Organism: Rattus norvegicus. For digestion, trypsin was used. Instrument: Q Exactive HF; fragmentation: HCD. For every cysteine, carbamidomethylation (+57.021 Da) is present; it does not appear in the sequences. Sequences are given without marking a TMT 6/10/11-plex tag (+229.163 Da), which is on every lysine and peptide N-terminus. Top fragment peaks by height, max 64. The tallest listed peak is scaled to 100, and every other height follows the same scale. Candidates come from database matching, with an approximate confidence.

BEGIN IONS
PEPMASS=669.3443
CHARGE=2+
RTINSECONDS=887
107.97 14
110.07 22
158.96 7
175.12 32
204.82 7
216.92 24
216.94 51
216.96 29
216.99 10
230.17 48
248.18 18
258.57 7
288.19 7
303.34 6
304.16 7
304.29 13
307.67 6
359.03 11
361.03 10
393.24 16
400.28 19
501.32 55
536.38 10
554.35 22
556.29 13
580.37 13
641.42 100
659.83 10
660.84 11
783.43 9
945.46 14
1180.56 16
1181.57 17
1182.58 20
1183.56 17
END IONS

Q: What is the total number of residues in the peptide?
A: Residue count: 8.

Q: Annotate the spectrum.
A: 230.17 [cleaved tag] | 175.12 [y1] | 110.07 [H immonium] | 393.24 [b1] | 945.46 [y7] | 556.29 [b2] | 660.84 [parent-17^2+] | 783.43 [b4] | 304.16 [y2]

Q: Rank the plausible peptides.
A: YYINHNER
Assignment confidence: secure
Other candidates: none found

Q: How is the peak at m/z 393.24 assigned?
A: Peak m/z 393.24 -> b1: the first residue (Y), charge 1+.

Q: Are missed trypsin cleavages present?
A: Zero missed sites.